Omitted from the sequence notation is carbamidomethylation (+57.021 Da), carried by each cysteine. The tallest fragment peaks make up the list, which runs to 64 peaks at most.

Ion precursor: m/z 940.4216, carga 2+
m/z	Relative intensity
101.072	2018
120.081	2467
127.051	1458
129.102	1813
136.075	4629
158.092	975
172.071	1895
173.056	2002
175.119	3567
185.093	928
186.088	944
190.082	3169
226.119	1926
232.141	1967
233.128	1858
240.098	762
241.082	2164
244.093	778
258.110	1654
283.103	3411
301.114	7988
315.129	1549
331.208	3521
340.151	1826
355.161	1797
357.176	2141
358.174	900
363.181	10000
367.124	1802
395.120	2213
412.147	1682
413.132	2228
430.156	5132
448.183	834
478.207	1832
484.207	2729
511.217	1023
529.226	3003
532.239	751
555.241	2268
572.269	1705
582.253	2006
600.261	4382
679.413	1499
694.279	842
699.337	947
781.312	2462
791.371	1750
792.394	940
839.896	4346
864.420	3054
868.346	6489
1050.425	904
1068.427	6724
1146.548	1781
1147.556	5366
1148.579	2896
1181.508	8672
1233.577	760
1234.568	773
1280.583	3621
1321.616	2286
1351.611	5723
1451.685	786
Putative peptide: N(+0.98)GQEVAVLEASSSEDMGR
Confidence: 0.90
Close rivals: NGQ(+0.98)EVAVLEASSSEDMGR 0.05
The doubt is over which residue is modified.
Modifications: deamidation on N1; Chemical formula: C74H122N22O33S; Calculated mass: 1878.8265 Da; Share of listed intensity explained: 59%; From protein: Actin filament-associated protein 1 (AFAP1, Q8N556); Precursor neutral mass: 1878.829 Da; Order taken from the database: N1-G2, E9-A10, S13-E14
Fragment annotation for the leading candidate:
immonium Q	101.072
y1-NH3	158.092
b2	173.056
y1	175.119
int(GQ)	186.088
y2	232.141
int(QE-H2O)	240.098
int(QE)	258.110
b3-H2O	283.103
b3	301.114
int(GQE)	315.129
int(QEV)	357.176
y3	363.181
b4-H2O	412.147
b4-NH3	413.132
b4	430.156
y4	478.207
b5-H2O	511.217
b5	529.226
a6	572.269
b6-H2O	582.253
b6	600.261
y6	694.279
b7	699.337
y7	781.312
y8	868.346
y10-H2O	1050.425
y10	1068.427
y11	1181.508
y12	1280.583
y13	1351.611

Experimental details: Taxon: Homo sapiens. Sample details: material: primary fibroblasts; treatment: untreated control; extract: nuclear protein fraction; method: LC-MS/MS Q Exactive, data-dependent, label-free. The protease used was trypsin. The experiment used HCD for fragmentation.